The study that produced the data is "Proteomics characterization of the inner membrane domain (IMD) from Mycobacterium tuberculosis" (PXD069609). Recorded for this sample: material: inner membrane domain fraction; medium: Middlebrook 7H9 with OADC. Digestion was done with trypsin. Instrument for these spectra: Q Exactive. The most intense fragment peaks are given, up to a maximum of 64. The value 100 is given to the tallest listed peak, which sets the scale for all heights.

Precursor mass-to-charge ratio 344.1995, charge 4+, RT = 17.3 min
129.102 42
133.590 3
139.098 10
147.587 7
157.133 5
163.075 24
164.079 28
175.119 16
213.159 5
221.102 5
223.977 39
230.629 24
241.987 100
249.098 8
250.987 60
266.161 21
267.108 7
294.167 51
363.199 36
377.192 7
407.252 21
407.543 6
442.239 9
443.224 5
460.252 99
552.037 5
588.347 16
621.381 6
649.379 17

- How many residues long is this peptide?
  A total of 11 residues.

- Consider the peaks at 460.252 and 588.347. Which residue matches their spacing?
  The step is 128.095; lysine (K) has residue mass 128.095 and matches it.

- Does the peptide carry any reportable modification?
  No.

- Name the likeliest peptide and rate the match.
  RHLLEHKPSTR (almost certain, 99%)

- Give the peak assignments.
  175.119 y1 | 363.199 y3 | 460.252 y4 | 230.629 y4^2 | 588.347 y5 | 294.167 b2 | 147.587 b2^2 | 407.252 b3 | 649.379 b5 | 442.239 y4-H2O | 443.224 y4-NH3 | 621.381 a5 | 249.098 internal EH-H2O | 266.161 internal HK | 267.108 internal EH

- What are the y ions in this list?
  y1, y3, y4 and y5.

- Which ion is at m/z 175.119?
  m/z 175.119 is assigned as y1, that is, the last residue (R), charge 1+.

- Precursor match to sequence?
  m/z (calc) = 344.1995; error = +0.1 ppm.